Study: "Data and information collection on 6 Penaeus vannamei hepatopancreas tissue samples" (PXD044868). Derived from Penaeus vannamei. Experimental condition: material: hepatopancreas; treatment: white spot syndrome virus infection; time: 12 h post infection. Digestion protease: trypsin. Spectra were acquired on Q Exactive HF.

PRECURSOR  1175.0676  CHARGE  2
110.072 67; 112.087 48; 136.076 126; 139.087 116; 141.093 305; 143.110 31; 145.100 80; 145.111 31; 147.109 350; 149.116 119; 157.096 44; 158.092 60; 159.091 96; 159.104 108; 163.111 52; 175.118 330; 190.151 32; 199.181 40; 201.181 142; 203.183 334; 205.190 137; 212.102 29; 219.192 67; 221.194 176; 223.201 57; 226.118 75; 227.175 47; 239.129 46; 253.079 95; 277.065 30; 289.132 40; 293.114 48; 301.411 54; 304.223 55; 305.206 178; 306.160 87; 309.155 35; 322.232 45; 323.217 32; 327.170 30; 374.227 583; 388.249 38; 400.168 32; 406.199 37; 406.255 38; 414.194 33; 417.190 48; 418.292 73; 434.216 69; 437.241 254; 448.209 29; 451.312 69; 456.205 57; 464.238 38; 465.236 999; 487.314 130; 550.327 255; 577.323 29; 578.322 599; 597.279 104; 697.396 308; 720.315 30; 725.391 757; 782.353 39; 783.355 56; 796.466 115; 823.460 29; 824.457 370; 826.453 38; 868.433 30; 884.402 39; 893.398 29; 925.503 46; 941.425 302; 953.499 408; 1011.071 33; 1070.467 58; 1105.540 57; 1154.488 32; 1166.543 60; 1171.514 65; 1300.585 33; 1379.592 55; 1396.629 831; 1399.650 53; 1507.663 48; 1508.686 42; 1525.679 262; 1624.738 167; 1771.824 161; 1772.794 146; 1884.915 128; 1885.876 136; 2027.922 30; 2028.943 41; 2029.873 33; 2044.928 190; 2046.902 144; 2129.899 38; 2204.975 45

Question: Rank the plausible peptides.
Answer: [+304.2054]-C[+57.0215]LFVEPQTEGTWYQMR
Certainty: 99%

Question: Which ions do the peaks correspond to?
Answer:
112.087 → immonium R-NH3
136.076 → immonium Y
158.092 → y1-NH3+
159.091 → immonium W
175.118 → y1+
226.118 → internal PQ
289.132 → y2-NH3+
306.160 → y2+
417.190 → y3-NH3+
434.216 → y3+
437.241 → a1+
456.205 → internal EPQT
465.236 → b1+
550.327 → a2+
578.322 → b2+
597.279 → y4+
697.396 → a3+
725.391 → b3+
783.355 → y5+
796.466 → a4+
824.457 → b4+
884.402 → y6+
925.503 → a5+
941.425 → y7+
953.499 → b5+
1070.467 → y8+
1154.488 → y9-NH3+
1166.543 → precursor-NH3++
1171.514 → y9+
1379.592 → y11-NH3+
1396.629 → y11+
1507.663 → y12-H2O+
1525.679 → y12+
1624.738 → y13+
1771.824 → y14+

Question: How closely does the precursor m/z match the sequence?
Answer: m/z (calc) = 1175.0691; error = -1.3 ppm.